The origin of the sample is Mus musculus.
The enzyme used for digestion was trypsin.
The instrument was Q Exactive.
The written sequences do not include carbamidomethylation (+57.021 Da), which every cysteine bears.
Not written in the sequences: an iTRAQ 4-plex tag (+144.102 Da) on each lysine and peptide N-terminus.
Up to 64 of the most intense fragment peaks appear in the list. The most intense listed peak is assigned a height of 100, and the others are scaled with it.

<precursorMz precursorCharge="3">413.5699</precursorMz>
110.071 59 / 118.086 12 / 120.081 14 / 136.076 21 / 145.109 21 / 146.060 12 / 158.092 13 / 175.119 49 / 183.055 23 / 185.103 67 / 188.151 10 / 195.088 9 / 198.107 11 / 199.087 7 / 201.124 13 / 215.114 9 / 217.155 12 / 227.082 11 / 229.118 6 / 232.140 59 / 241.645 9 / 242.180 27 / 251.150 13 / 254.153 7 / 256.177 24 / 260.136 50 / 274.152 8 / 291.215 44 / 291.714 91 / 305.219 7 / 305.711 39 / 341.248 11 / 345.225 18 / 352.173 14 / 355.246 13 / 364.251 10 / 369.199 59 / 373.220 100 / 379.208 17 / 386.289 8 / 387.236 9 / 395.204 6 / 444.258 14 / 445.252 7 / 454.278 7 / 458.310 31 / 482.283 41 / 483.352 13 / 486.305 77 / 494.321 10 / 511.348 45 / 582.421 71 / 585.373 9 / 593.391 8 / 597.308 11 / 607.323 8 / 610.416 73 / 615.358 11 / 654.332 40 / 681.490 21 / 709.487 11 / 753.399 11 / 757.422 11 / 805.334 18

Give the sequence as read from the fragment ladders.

The precursor at m/z 413.5699 with charge 3+ has a neutral mass of 1237.688 Da.

In the y series, reading runs from the C-terminus and begins at water plus a proton (19.018):
y1 175.119: +156.101 = R
y2 232.140: +57.021 = G
y3 369.199: +137.059 = H
y4 482.283: +113.084 = L/I
y5 597.308: +115.025 = D
y6 654.332: +57.024 = G
y7 753.399: +99.067 = V
MH+ exceeds the last y ion by 485.30, corresponding to residues not identified by this step

b series (read from the N-terminus; start 1.007, a proton):
b1 260.136: +259.129 = D with the terminal +144.10
b2 373.220: +113.084 = L/I
b3 486.305: +113.085 = L/I
b4 585.373: +99.068 = V
b6 757.422: +172.049 = maybe D + G; order not shown

For the matched peptide, DLLVGDLHGR, the calculated mass is 1237.690 Da. Telling L from I takes more than these masses.

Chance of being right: 99%
Assigned peaks: 110.071 is immonium H, 145.109 is tag ion, 158.092 is y1-NH3, 175.119 is y1, 185.103 is y3++, 195.088 is internal HG, 201.124 is internal DL-CO, 215.114 is y2-NH3, 229.118 is internal DL, 232.140 is y2, 241.645 is y4++, 251.150 is internal LH, 260.136 is b1, 345.225 is a2, 352.173 is y3-NH3, 369.199 is y3, 373.220 is b2, 458.310 is a3, 482.283 is y4, 486.305 is b3, 585.373 is b4, 597.308 is y5, 654.332 is y6, 753.399 is y7, 757.422 is b6